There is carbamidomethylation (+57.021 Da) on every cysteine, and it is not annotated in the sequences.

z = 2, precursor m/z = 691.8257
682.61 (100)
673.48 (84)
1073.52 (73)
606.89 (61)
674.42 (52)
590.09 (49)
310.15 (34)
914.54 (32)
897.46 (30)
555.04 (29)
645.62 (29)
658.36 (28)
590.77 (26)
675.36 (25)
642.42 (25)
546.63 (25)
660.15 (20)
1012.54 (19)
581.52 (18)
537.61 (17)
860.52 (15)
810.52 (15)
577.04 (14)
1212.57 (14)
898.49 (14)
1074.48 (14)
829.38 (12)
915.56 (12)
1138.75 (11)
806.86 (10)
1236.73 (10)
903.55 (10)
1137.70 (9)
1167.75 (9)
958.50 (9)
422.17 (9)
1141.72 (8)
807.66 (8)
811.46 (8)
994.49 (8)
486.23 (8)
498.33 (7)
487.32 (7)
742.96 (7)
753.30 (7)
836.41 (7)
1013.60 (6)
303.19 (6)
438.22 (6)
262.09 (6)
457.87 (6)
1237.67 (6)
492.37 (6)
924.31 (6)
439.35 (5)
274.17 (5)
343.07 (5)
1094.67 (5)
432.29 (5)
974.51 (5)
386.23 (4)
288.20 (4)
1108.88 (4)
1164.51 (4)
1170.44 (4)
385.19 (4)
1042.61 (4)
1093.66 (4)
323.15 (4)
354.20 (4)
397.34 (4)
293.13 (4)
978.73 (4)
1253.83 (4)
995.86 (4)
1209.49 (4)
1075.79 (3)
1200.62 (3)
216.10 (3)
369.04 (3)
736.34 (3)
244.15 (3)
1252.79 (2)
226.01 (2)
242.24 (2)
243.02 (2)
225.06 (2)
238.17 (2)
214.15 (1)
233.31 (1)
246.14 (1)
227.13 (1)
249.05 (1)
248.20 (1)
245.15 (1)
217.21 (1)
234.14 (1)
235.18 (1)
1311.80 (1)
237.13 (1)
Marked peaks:
* 310.15 = y2
* 810.52 = y7
* 897.46 = y8
* 1012.54 = y9
* 1141.72 = y10
* 1212.57 = y11
* 606.89 = y11^2
* 642.42 = y12^2
* 242.24 = b3
* 486.23 = b5
* 829.38 = b9
* 958.50 = b10
* 1073.52 = b11
* 293.13 = y2-NH3
* 736.34 = y6-NH3
* 994.49 = y9-H2O
* 354.20 = b4-NH3
* 214.15 = a3
* 682.61 = prec-H2O^2
* 898.49 = y8+i
* 1013.60 = y9+i
* 1074.48 = b11+i
Best hit: VAAEDSGKAEDYK (0.99)
Molecular formula: C58H91N15O24 | Monoisotopic mass: 1381.6361 Da | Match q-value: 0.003 | Protein match: Uncharacterized protein SAV0968 (SAV0968, Q99VC2) | Location: 65-77 | Measured neutral mass: 1381.637 Da | Termini: one end was not made by the enzyme | Order taken from the database: G7-A9, Y12-K13

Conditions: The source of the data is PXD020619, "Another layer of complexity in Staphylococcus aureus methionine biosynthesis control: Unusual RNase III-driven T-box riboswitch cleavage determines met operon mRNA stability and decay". organism=Staphylococcus aureus subsp. aureus str. Newman. Conditions of this sample: strain: Newman; material: cells; medium: chemically defined medium without methionine; treatment: methionine addition after methionine deprivation; dose: 10 mM methionine. Digestion enzyme: trypsin. Low-resolution MS/MS; allow 0.5 m/z on fragment masses.